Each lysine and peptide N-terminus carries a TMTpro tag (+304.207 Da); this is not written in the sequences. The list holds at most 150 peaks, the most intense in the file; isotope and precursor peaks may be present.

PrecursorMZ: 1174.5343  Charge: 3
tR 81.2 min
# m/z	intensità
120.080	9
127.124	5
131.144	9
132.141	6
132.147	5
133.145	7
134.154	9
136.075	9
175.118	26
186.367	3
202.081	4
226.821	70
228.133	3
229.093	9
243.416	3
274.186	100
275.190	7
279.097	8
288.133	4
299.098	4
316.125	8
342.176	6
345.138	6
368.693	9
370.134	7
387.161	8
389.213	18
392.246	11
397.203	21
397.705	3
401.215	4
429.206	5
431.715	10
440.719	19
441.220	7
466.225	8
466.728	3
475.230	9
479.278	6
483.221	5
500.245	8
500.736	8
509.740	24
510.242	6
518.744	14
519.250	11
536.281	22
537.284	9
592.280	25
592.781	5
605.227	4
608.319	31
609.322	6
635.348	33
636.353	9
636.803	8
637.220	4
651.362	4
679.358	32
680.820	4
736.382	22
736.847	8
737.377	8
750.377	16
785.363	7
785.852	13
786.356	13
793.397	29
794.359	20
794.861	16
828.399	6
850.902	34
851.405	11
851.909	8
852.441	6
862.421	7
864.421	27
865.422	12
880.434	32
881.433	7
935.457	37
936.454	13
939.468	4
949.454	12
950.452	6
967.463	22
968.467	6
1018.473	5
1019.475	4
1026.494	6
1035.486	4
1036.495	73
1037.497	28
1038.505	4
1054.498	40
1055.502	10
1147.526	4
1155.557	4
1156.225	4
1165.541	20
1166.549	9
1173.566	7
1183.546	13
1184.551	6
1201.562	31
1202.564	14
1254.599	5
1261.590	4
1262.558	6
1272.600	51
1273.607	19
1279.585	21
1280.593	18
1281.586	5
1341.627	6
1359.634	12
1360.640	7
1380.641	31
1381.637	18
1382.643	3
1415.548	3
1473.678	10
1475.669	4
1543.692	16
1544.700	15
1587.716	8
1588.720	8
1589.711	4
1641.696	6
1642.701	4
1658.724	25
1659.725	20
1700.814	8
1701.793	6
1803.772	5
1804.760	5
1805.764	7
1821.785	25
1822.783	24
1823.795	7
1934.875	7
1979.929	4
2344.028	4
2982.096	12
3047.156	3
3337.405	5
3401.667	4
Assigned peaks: y1 +R at 175.118; y2 +V at 274.186; y3 +D at 389.213; y4 +F at 536.281; y5 +V at 635.348; y6 +D at 750.377; y7 +N at 864.421; y8 +A at 935.457; y9 +T at 1036.495; y10 +E at 1165.541; y11 +N at 1279.585; y12 +T at 1380.641; y13 +Y at 1543.692; y14 +D at 1658.724; y15 +Y at 1821.785; y16 +I at 1934.875; b1 +S at 392.246; b2 +S at 479.278; b3 +E at 608.319; b4 +A at 679.358; b5 +G at 736.382; b6 +G at 793.397; b7 +S at 880.434; b8 +S at 967.463; b9 +S at 1054.498; b10 +F at 1201.562; b11 +A at 1272.600; b12 +S at 1359.634; b13 +N at 1473.678; b14 +N at 1587.716; b15 +I at 1700.814; y10-H2O at 1147.526; y11-H2O at 1261.590; y11-NH3 at 1262.558; y14-NH3 at 1641.696; y15-H2O at 1803.772; b7-H2O at 862.421; b8-H2O at 949.454; b10-H2O at 1183.546; b11-H2O at 1254.599; b12-H2O at 1341.627; a4 at 651.362; a7 at 852.441; a8 at 939.468; a9 at 1026.494; a10 at 1173.566; SN internal at 202.081; NI internal at 228.133; NN internal at 229.093; YD internal at 279.097; SNN internal at 316.125; NNI internal at 342.176; TNE internal at 345.138; ASNN internal at 387.161; SNNI internal at 429.206; immonium F at 120.080; immonium Y at 136.075; reporter at 127.124; reporter at 131.144; reporter at 132.141; reporter at 132.147; reporter at 133.145; reporter at 134.154; y2+i at 275.190; y4+i at 537.284; b3+i at 609.322; y5+i at 636.353; y7+i at 865.422; b7+i at 881.433; y8+i at 936.454; b8-H2O+i at 950.452; b8+i at 968.467; y9+i at 1037.497; y9+2i at 1038.505; b9+i at 1055.502; y10+i at 1166.549; b10-H2O+i at 1184.551; b10+i at 1202.564; b11+i at 1273.607; y11+i at 1280.593; y11+2i at 1281.586; b12+i at 1360.640; y12+i at 1381.637; y12+2i at 1382.643; y13+i at 1544.700; b14+i at 1588.720; b14+2i at 1589.711; y14-NH3+i at 1642.701; y14+i at 1659.725; y15+i at 1822.783; y15+2i at 1823.795
Possible sequences: {"SSEAGGSSSFASNNIYDYTNETANDVFDVR": 0.99}
PTMs: only the fixed ones | Elemental formula: C143[13C]7H222N38[15N]2O58 | Calculated monoisotopic mass: 3520.5827 Da | Intensity explained: 72% | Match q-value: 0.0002

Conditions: Proteolysis was carried out with trypsin. Instrument: Orbitrap Fusion Lumos.